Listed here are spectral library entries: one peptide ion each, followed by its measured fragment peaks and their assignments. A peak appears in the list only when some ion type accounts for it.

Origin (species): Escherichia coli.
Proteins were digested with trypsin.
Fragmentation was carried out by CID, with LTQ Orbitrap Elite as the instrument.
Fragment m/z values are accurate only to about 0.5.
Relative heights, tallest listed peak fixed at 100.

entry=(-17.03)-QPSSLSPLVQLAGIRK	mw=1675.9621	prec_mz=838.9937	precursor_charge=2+
mz I label
303.11 14 y2
365.03 32 b4-H2O
383.07 19 b4
416.21 15 y3
468.13 19 a5
473.29 25 y4
496.18 10 b5
544.31 25 y5
565.18 17 b6-H2O
583.24 34 b6
584.18 8 b6 iso1
657.39 33 y6
658.38 11 y6 iso1
662.27 10 b7-H2O
767.45 6 y7-H2O
768.39 10 y7-NH3
785.47 61 y7
786.49 18 y7 iso1
793.38 15 b8
884.50 22 y8
885.51 8 y8 iso1
892.40 10 b9
997.66 7 y9
1094.68 100 y10
1095.68 44 y10 iso1
1133.60 6 b11
1181.70 38 y11
1182.66 20 y11 iso1
END
Conf.: 99%

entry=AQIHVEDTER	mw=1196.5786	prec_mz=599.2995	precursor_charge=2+
mz I label
174.90 15 y1
182.87 14 b2-NH3
199.91 36 b2
285.00 7 a3
295.17 7 b3-H2O
313.11 14 b3
405.07 83 y3
405.93 13 y3 iso1
422.20 15 a4
443.14 20 y7^2+
450.15 47 b4
451.10 12 b4 iso1
499.82 35 y8^2+
520.04 28 y4
549.19 46 b5
550.08 10 b5 iso1
631.16 6 y5-H2O
649.17 86 y5
650.13 22 y5 iso1
678.30 10 b6
748.25 100 y6
749.38 36 y6 iso1
793.37 29 b7
794.36 7 b7 iso1
885.28 81 y7
886.30 33 y7 iso1
998.27 24 y8
999.46 14 y8 iso1
END
Conf.: 99%

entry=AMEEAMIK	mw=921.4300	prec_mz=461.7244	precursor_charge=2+
mz I label
146.89 8 y1
174.92 42 a2
202.88 35 b2
260.08 9 y2
304.02 3 a3
332.10 7 b3
391.13 6 y3
417.12 9 y7-H2O^2+
426.06 11 y7^2+
433.05 2 a4
443.09 9 b4-H2O
444.07 10 b4-NH3 or y4-H2O
452.63 4 precursor-H2O^2+
532.15 2 b5
591.19 18 y5
592.08 3 y5 iso1
663.04 5 b6
702.15 3 y6-H2O
720.23 100 y6
721.19 23 y6 iso1
776.21 6 b7
END
Conf.: 99%